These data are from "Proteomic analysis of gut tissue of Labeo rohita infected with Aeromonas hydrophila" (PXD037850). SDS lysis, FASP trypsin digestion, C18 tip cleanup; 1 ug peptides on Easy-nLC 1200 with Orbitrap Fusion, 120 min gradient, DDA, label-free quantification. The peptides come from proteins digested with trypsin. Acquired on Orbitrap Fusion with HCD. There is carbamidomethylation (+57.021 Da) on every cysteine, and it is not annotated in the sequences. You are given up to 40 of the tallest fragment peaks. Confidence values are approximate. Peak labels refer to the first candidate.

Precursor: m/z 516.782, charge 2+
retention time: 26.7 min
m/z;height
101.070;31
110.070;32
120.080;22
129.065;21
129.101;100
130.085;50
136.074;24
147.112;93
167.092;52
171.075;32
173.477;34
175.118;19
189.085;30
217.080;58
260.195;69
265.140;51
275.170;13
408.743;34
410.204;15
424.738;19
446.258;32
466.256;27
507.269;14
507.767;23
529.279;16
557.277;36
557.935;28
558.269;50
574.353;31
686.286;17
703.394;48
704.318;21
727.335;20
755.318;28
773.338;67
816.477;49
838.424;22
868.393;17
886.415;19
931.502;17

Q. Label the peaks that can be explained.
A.
y1-H2O 129.101
y1-NH3 130.085
y1 147.112
a2 189.085
b2 217.080
y2 260.195
y7++ 408.743
y4 446.258
y8++ 466.256
y5 574.353
y6 703.394
y7 816.477
y8 931.502

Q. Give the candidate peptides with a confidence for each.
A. {"TDLEKGEIK": "99%"}

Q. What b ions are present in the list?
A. b2.